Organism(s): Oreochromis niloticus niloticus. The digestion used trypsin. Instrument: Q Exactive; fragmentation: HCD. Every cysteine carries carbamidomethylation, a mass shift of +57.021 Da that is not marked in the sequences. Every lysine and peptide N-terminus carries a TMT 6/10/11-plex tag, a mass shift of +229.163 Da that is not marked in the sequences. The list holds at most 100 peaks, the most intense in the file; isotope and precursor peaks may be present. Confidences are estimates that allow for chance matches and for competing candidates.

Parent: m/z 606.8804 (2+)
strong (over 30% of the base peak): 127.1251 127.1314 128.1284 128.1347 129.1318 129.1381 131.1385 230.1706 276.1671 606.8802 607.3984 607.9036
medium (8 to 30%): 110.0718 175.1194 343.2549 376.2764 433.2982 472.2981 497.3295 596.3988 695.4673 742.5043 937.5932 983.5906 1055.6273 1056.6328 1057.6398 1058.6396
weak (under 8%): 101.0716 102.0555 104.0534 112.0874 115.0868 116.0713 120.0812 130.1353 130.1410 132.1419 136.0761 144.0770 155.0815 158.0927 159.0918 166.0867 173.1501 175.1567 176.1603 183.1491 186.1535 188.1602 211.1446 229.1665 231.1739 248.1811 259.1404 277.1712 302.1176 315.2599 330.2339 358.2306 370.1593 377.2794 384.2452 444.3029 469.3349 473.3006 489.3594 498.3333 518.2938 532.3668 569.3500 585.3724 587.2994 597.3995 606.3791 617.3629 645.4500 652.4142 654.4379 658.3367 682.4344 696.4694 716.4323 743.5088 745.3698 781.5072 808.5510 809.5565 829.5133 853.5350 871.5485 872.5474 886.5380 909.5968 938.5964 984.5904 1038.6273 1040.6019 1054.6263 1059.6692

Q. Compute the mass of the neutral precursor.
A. First m/z − 1.00728, then × 2: 1211.746 Da.

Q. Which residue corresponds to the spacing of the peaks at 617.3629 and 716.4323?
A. Peak-to-peak difference 99.0694; matches valine (V), residue mass 99.0684.

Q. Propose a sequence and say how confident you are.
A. PGIVVLETR - 99%

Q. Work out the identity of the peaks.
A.
102.0555  imm E
112.0874  imm R-NH3
127.1251  reporter
127.1314  reporter
128.1284  reporter
128.1347  reporter
129.1318  reporter
129.1381  reporter
130.1353  reporter
130.1410  reporter
131.1385  reporter
132.1419  reporter 13C
158.0927  y_1-NH3
175.1194  y_1
230.1706  whole tag
231.1739  whole tag 13C
259.1404  y_2-NH3
276.1671  y_2
277.1712  y_2 13C
384.2452  b_2
469.3349  a_3
497.3295  b_3
498.3333  b_3 13C
518.2938  y_4
596.3988  b_4
597.3995  b_4 13C
606.8802  prec++
617.3629  y_5
695.4673  b_5
696.4694  b_5 13C
716.4323  y_6
808.5510  b_6
809.5565  b_6 13C
829.5133  y_7
886.5380  y_8
909.5968  a_7
937.5932  b_7
938.5964  b_7 13C

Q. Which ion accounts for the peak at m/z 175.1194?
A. m/z 175.1194 is y_1: the last residue (R), charge 1+.

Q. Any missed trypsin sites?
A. No missed cleavages.

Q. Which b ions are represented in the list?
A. b2, b3, b4, b5, b6 and b7.